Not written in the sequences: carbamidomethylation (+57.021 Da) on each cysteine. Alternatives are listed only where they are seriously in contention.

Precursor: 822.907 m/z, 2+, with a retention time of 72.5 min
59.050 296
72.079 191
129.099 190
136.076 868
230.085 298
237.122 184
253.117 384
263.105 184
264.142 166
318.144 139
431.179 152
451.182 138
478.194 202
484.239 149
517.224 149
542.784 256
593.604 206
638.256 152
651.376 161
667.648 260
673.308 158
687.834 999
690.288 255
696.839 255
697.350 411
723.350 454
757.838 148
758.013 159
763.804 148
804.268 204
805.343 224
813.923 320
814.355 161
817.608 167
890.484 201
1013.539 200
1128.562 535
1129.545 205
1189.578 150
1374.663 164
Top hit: IPVGGNLQSFDYTAY
P(correct): 70%
Runners-up: none
Annotated peaks: 136.076 (imm Y); 1128.562 (b11); 253.117 (y2); 1013.539 (b10); 72.079 (imm V); 1374.663 (b13-H2O); 651.376 (b7); 517.224 (y4); 451.182 (int DYTA)

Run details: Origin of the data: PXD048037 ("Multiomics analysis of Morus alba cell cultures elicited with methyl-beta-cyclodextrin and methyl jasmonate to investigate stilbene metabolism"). Organism(s): Morus alba. Experimental condition: material: suspension culture cells; extract: total protein, phenol extraction, tryptic digest; time: 48 h. The digestion used trypsin. The instrument was 6550 iFunnel Q-TOF LC/MS, and the fragmentation method was CID.